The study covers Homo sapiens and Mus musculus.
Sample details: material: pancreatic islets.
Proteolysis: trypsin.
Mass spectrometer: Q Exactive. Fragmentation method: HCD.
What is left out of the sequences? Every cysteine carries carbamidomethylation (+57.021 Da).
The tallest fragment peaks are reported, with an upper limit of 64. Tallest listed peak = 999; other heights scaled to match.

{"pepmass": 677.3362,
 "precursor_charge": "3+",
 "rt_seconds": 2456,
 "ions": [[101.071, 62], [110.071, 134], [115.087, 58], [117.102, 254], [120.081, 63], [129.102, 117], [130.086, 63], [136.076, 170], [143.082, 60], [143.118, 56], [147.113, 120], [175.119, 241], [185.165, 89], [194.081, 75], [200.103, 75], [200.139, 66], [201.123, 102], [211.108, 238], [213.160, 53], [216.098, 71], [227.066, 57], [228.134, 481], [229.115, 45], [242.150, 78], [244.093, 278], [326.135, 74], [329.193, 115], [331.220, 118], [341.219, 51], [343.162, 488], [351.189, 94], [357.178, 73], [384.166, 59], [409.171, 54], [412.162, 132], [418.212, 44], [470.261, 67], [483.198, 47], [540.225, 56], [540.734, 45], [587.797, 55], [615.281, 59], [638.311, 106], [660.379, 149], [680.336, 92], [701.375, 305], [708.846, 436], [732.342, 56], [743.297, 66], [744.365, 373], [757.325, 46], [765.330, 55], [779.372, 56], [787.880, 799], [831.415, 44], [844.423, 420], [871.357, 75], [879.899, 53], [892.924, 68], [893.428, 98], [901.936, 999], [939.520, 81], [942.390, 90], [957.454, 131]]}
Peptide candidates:
* VQDLSAGGQGSLTDSGPERR (prob. 0.99)
Modified residues: none; Share of listed intensity explained: 67%; Species: Homo sapiens; Precursor neutral mass: 2028.987 Da; Order taken from the database: V1-Q2, G8-Q9, G10-D14, S15-E18
Explained peaks:
- 101.071: Q immonium
- 175.119: y1
- 200.139: a2
- 201.123: internal LS
- 211.108: b2-NH3
- 216.098: internal SAG
- 228.134: b2
- 244.093: internal QD
- 326.135: b3-NH3
- 331.220: y2
- 343.162: b3
- 351.189: y6++
- 357.178: internal QDL
- 587.797: y11++
- 680.336: y13++
- 701.375: y6
- 708.846: y14++
- 744.365: y15++
- 779.372: y16-NH3++
- 787.880: y16++
- 844.423: y17++
- 892.924: y18-H2O++
- 893.428: y18-NH3++
- 901.936: y18++
- 957.454: y19-NH3++